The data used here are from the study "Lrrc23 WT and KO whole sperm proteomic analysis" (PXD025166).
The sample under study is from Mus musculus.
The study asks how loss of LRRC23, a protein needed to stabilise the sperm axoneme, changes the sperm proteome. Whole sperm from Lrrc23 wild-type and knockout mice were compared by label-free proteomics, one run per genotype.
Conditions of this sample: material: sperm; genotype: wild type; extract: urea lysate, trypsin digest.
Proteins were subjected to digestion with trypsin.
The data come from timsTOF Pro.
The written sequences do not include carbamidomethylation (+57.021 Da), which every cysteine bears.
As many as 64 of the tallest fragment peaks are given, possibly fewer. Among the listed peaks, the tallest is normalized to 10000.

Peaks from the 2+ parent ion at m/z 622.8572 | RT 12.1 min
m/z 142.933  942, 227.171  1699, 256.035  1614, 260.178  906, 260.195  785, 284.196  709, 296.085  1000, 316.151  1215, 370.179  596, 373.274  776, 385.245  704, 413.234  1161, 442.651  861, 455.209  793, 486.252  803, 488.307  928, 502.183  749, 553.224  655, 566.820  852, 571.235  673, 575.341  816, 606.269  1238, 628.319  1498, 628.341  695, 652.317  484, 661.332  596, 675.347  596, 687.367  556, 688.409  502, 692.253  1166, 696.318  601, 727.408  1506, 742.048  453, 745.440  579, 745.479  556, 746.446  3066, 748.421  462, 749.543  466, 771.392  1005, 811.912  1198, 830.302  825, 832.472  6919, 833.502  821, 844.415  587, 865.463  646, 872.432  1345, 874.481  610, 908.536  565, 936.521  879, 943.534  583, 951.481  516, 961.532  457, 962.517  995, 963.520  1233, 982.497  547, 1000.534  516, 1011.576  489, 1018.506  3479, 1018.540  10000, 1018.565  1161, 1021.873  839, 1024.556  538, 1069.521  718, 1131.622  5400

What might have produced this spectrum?
  ILGESGISDIIK [99%]

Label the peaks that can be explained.
260.195 is y(2); 373.274 is y(3); 488.307 is y(4); 575.341 is y(5); 745.440 is y(7); 832.472 is y(8); 961.532 is y(9); 1018.540 is y(10); 1131.622 is y(11); 284.196 is b(3); 413.234 is b(4); 872.432 is b(9); 1000.534 is y(10)-H2O; 385.245 is a(4); 316.151 is int ISD